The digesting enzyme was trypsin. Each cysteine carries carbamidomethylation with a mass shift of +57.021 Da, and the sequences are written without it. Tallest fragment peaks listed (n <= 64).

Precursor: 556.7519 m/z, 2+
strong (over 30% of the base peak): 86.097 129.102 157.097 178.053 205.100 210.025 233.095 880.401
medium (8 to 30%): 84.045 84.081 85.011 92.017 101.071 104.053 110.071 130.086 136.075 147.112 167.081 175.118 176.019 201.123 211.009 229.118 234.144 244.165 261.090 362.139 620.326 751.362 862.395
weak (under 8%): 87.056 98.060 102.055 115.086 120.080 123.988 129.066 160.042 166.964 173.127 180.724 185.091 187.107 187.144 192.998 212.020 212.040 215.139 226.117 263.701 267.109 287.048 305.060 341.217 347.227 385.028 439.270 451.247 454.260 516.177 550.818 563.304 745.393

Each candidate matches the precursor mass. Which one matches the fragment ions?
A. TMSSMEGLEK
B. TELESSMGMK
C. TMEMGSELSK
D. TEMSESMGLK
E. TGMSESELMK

C; TMEMGSELSK. Count of matched b and y ions: 3 for A, 1 for B, 9 for C, 3 for D and 1 for E.

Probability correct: 0.99
Fragment assignments:
* 147.112 = y1
* 234.144 = y2
* 347.227 = y3
* 563.304 = y5
* 620.326 = y6
* 751.362 = y7
* 880.401 = y8
* 233.095 = b2
* 362.139 = b3
* 129.102 = y1-H2O
* 130.086 = y1-NH3
* 862.395 = y8-H2O
* 205.100 = a2
* 173.127 = LS-CO internal
* 201.123 = LS internal
* 261.090 = ME internal
* 84.045 = imm. E-H2O
* 84.081 = imm. K-NH3
* 86.097 = imm. L/I
* 102.055 = imm. E
* 104.053 = imm. M